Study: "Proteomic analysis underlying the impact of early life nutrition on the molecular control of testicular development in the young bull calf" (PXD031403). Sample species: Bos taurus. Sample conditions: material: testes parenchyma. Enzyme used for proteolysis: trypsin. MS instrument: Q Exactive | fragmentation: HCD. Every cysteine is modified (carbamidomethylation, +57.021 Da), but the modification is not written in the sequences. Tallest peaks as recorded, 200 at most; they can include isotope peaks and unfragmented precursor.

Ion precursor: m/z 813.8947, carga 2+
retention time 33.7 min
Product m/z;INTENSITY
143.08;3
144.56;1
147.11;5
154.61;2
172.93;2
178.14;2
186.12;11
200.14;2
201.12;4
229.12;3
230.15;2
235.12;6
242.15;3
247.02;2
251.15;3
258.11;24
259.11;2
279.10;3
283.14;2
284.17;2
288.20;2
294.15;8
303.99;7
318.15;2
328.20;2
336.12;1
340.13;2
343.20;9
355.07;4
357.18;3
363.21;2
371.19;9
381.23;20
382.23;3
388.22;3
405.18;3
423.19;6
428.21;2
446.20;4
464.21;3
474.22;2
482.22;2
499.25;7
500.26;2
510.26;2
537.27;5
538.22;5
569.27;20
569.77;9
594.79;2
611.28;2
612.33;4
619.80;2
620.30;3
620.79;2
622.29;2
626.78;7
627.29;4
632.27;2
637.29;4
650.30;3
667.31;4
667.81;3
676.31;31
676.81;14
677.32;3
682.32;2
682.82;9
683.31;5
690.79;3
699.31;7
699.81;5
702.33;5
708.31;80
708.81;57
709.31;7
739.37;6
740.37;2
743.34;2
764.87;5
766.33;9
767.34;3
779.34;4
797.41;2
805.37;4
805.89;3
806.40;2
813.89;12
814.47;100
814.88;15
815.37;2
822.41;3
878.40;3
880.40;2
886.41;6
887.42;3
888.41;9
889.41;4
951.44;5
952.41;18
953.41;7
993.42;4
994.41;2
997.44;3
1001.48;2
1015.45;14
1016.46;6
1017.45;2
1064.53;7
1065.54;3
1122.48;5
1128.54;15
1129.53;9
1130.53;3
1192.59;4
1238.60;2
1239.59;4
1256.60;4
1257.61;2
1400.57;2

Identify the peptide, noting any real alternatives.
AADLQLEM[Oxidation]TQEPHK (confidence 99%)

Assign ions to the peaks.
  258.11 b3
  381.23 y3
  1128.54 y9
  1015.45 y8
  813.89 parent²⁺
  888.41 b8
  371.19 b4
  343.20 a4
  1129.53 y9+i
  1064.53 y9-CH4SO
  499.25 b5
  739.37 y6
  1016.46 y8+i
  886.41 y7
  147.11 y1
  1256.60 y10
  612.33 b6
  1192.59 y10-CH4SO
  805.37 parent-NH3²⁺
  889.41 b8+i
  382.23 y3+i
  1065.54 y9-CH4SO+i
  143.08 b2
  620.30 y10-H2O²⁺+i
  822.41 y7-CH4SO
  1130.53 y9+2i
  357.18 DLQ internal
  997.44 y8-H2O
  740.37 y6+i
  1257.61 y10+i
  259.11 b3+i
  482.22 b5-NH3
  363.21 y3-H2O
  284.17 y2
  1238.60 y10-H2O
  619.80 y10-H2O²⁺
  510.26 y4
  500.26 b5+i

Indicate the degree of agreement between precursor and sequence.
The calculated m/z equals 813.8932; accordingly, the error equals +1.8 ppm.

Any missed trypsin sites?
None present.